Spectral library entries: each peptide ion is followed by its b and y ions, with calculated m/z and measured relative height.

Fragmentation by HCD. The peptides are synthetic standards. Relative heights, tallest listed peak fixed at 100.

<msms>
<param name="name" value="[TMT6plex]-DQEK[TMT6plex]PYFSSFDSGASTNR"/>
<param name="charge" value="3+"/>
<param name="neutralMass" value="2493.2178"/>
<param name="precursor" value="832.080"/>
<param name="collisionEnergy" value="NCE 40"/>
<m_z>175.119 289.162 345.197 390.210 473.256 477.242 480.282 528.808 548.279 602.298 605.300 610.340 683.874 692.332 727.390 770.906 807.359 901.954 945.470 946.971 954.428 959.556 973.980 1041.460 1075.521 1128.492 1160.560 1275.560 1438.623 1535.676</m_z>
<relInt>42.0 8.0 60.0 4.0 31.0 7.0 32.0 5.0 5.0 42.0 11.0 19.0 14.0 100.0 10.0 9.0 12.0 17.0 4.0 3.0 9.0 7.0 5.0 14.0 2.0 21.0 2.0 11.0 4.0 26.0</relInt>
<annotation>"y1+" "y2+" "b1+" "y3+" "b2+" "y4+" "b4++" "b5++" "y5+" "b3+" "y6+" "b6++" "b7++" "y7+" "b8++" "b9++" "y8+" "b11++" "b12++" "y15++" "y9+" "b4+" "b13++" "y10+" "y17++" "y11+" "b17++" "y12+" "y13+" "y14+"</annotation>
</msms>

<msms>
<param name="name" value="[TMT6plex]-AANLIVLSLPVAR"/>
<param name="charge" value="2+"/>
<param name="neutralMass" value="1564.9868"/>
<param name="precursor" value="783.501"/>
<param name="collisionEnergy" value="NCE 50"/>
<m_z>175.119 246.156 301.207 345.224 372.244 442.277 486.287 555.361 599.371 642.393 712.456 755.477 811.524 854.546 924.608 967.630</m_z>
<relInt>52.0 8.0 51.0 1.0 35.0 19.0 100.0 5.0 84.0 4.0 41.0 3.0 14.0 3.0 2.0 2.0</relInt>
<annotation>"y1+" "y2+" "b1+" "y3+" "b2+" "y4+" "b3+" "y5+" "b4+" "y6+" "b5+" "y7+" "b6+" "y8+" "b7+" "y9+"</annotation>
</msms>

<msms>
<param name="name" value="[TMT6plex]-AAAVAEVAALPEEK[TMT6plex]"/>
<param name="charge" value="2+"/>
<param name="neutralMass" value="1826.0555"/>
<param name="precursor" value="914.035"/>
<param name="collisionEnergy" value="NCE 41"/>
<m_z>301.207 372.244 376.276 443.282 505.318 542.350 613.387 634.361 731.414 742.430 841.498 844.498 912.535 915.535 983.572 986.572 1096.656</m_z>
<relInt>49.0 65.0 34.0 100.0 25.0 65.0 43.0 6.0 90.0 68.0 29.0 13.0 28.0 8.0 13.0 6.0 2.0</relInt>
<annotation>"b1+" "b2+" "y1+" "b3+" "y2+" "b4+" "b5+" "y3+" "y4+" "b6+" "b7+" "y5+" "b8+" "y6+" "b9+" "y7+" "b10+"</annotation>
</msms>

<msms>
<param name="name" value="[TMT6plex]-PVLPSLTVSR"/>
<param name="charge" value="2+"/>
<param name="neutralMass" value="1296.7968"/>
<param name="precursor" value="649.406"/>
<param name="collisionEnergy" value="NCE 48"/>
<m_z>175.119 262.151 327.223 361.219 426.291 462.267 539.375 575.351 636.428 662.383 723.460 759.436 836.544 872.520 937.592 971.588</m_z>
<relInt>78.0 20.0 10.0 11.0 100.0 12.0 68.0 5.0 2.0 3.0 21.0 18.0 4.0 4.0 1.0 2.0</relInt>
<annotation>"y1+" "y2+" "b1+" "y3+" "b2+" "y4+" "b3+" "y5+" "b4+" "y6+" "b5+" "y7+" "b6+" "y8+" "b7+" "y9+"</annotation>
</msms>

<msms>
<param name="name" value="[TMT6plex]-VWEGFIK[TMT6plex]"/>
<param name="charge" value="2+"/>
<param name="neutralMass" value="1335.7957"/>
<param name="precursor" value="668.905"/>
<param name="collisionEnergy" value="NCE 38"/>
<m_z>329.239 376.276 489.360 515.318 636.428 644.361 693.450 701.382 822.492 848.450 961.534 1008.572</m_z>
<relInt>100.0 72.0 26.0 27.0 12.0 35.0 51.0 19.0 23.0 25.0 11.0 39.0</relInt>
<annotation>"b1+" "y1+" "y2+" "b2+" "y3+" "b3+" "y4+" "b4+" "y5+" "b5+" "b6+" "y6+"</annotation>
</msms>

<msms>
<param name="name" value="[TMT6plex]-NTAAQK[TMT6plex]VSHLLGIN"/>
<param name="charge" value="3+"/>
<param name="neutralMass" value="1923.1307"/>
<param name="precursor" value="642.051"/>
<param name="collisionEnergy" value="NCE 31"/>
<m_z>133.061 246.145 303.166 416.250 445.261 516.298 536.829 586.364 587.335 629.880 666.393 698.409 753.425 754.951 811.493 840.004</m_z>
<relInt>4.9 7.3 4.9 9.8 4.9 2.4 22.0 43.9 4.9 90.3 4.9 100.0 2.4 43.9 12.2 19.5</relInt>
<annotation>"y1+" "y2+" "y3+" "y4+" "b2+" "b3+" "b6++" "b7++" "b4+" "b8++" "y6+" "b9++" "y7+" "b10++" "b11++" "b12++"</annotation>
</msms>

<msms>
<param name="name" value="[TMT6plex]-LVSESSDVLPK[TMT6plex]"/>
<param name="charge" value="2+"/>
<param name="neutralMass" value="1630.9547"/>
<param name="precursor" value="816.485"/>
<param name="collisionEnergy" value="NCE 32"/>
<m_z>343.254 376.276 442.323 473.328 529.355 586.413 658.397 685.481 745.429 800.508 832.461 887.540 947.488 974.572 1046.557 1103.615 1159.641 1190.647 1289.715</m_z>
<relInt>28.0 7.0 22.0 100.0 7.0 15.0 12.0 15.0 6.0 3.0 3.0 4.0 35.0 7.0 24.0 3.0 30.0 10.0 7.0</relInt>
<annotation>"b1+" "y1+" "b2+" "y2+" "b3+" "y3+" "b4+" "y4+" "b5+" "y5+" "b6+" "y6+" "b7+" "y7+" "b8+" "y8+" "b9+" "y9+" "y10+"</annotation>
</msms>

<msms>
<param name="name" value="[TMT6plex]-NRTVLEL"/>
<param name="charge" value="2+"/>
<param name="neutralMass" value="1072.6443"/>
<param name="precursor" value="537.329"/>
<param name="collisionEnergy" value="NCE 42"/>
<m_z>132.102 261.145 344.213 350.719 374.229 407.261 471.782 500.314 601.362 700.430 730.446 813.514 942.557</m_z>
<relInt>41.8 21.8 16.4 49.1 3.6 56.3 100.0 9.1 7.3 25.5 5.5 14.6 7.3</relInt>
<annotation>"y1+" "y2+" "b1+" "b4++" "y3+" "b5++" "b6++" "b2+" "b3+" "b4+" "y6+" "b5+" "b6+"</annotation>
</msms>

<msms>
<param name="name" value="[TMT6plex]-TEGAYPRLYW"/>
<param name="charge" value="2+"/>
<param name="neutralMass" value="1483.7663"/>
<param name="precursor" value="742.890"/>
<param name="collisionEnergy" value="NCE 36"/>
<m_z>205.097 331.218 368.160 460.260 502.772 517.282 559.314 588.319 734.398 751.382 848.435 897.462 968.499 1025.520 1154.563</m_z>
<relInt>25.0 22.0 17.0 22.0 42.0 16.0 11.0 55.0 25.0 100.0 9.0 10.0 15.0 52.0 27.0</relInt>
<annotation>"y1+" "b1+" "y2+" "b2+" "b7++" "b3+" "b8++" "b4+" "y5+" "b5+" "b6+" "y6+" "y7+" "y8+" "y9+"</annotation>
</msms>

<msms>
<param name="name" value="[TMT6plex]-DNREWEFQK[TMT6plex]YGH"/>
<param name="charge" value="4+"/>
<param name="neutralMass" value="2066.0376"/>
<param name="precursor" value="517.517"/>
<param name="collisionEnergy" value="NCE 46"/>
<m_z>156.077 213.098 308.174 345.197 372.696 376.162 431.243 459.240 465.735 530.256 564.635 603.791 618.990 667.820 733.419 1059.506 1334.633</m_z>
<relInt>100.0 26.0 7.0 33.0 9.0 4.0 2.0 4.0 5.0 19.0 5.0 5.0 1.0 6.0 2.0 2.0 2.0</relInt>
<annotation>"y1+" "y2+" "b3++" "b1+" "b4++" "y3+" "y5++" "b2+" "b5++" "b6++" "b9+++" "b7++" "b10+++" "b8++" "y4+" "b6+" "b8+"</annotation>
</msms>

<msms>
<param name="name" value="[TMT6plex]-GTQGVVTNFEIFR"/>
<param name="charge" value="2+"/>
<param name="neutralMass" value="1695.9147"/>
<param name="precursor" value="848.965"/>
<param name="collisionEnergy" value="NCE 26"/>
<m_z>175.119 287.192 322.187 388.239 435.271 516.298 564.314 573.319 672.388 711.382 771.456 825.425 872.504 926.473 986.547 1025.542 1124.610 1133.615 1181.631 1262.658 1309.690 1375.742 1410.738 1522.810</m_z>
<relInt>100.0 37.0 21.0 49.0 86.0 73.0 13.0 28.0 99.0 13.0 91.0 16.0 33.0 52.0 33.0 56.0 16.0 20.0 53.0 92.0 26.0 37.0 19.0 32.0</relInt>
<annotation>"y1+" "b1+" "y2+" "b2+" "y3+" "b3+" "y4+" "b4+" "b5+" "y5+" "b6+" "y6+" "b7+" "y7+" "b8+" "y8+" "y9+" "b9+" "y10+" "b10+" "y11+" "b11+" "y12+" "b12+"</annotation>
</msms>

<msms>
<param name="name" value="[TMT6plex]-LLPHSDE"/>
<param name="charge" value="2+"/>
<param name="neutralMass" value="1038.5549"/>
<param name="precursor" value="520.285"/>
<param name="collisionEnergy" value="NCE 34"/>
<m_z>148.060 263.087 343.254 345.729 350.119 389.245 446.758 456.338 487.178 553.391 584.231 690.450 697.315</m_z>
<relInt>9.0 4.0 19.0 47.0 6.0 28.0 44.0 100.0 5.0 24.0 9.0 14.0 1.0</relInt>
<annotation>"y1+" "y2+" "b1+" "b4++" "y3+" "b5++" "b6++" "b2+" "y4+" "b3+" "y5+" "b4+" "y6+"</annotation>
</msms>

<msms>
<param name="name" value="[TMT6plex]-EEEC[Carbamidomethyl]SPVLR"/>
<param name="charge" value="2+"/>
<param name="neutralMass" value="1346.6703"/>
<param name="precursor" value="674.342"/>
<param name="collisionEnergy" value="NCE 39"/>
<m_z>175.119 288.203 359.213 387.271 484.324 488.255 571.356 617.298 731.387 777.329 860.429 864.361 961.413 989.472 1060.482</m_z>
<relInt>100.0 13.0 34.0 2.0 22.0 51.0 9.0 54.0 15.0 45.0 12.0 47.0 4.0 13.0 5.0</relInt>
<annotation>"y1+" "y2+" "b1+" "y3+" "y4+" "b2+" "y5+" "b3+" "y6+" "b4+" "y7+" "b5+" "b6+" "y8+" "b7+"</annotation>
</msms>

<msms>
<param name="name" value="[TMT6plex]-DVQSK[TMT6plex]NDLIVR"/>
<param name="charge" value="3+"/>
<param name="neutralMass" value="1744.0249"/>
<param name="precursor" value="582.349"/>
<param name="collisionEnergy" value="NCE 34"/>
<m_z>175.119 274.187 345.197 387.271 444.266 500.355 508.811 543.845 565.832 572.324 587.361 623.346 651.391 659.356 679.888 700.925 729.425 736.430 785.964</m_z>
<relInt>75.0 7.0 30.0 4.0 12.0 53.0 9.0 1.0 6.0 9.0 10.0 100.0 5.0 2.0 38.0 14.0 3.0 21.0 16.0</relInt>
<annotation>"y1+" "y2+" "b1+" "y3+" "b2+" "y4+" "b5++" "y7++" "b6++" "b3+" "y8++" "b7++" "y9++" "b4+" "b8++" "y10++" "y6+" "b9++" "b10++"</annotation>
</msms>